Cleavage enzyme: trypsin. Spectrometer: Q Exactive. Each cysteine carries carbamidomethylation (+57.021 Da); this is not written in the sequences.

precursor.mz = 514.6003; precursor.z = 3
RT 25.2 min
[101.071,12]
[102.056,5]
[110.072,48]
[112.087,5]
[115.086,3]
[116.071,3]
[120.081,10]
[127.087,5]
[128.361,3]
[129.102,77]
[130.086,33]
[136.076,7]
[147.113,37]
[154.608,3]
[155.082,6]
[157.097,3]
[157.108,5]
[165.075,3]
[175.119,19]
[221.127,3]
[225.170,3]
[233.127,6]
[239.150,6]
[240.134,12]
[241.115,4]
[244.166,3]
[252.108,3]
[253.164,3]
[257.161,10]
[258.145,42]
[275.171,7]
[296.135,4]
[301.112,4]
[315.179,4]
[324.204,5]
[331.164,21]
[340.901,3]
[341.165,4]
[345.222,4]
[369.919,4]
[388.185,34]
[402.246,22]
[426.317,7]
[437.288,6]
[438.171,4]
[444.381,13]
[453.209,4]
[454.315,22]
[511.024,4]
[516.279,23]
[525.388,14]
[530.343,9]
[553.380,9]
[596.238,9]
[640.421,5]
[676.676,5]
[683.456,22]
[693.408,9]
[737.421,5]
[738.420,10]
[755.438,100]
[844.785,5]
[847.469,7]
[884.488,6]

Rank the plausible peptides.
SAHNDAVGPYKGGIR
Conf.: 99%

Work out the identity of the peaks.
{"immonium H": 110.072, "immonium R-NH3": 112.087, "immonium Y": 136.076, "y1-H2O": 157.108, "y1": 175.119, "y5-NH3++": 257.161, "b3": 296.135, "y3": 345.222, "y4": 402.246, "y5": 530.343, "b6": 596.238, "y6": 693.408, "y8": 847.469}

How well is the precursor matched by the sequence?
By calculation the m/z is 514.5988, which means an error of +2.9 ppm.

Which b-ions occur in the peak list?
b3 and b6.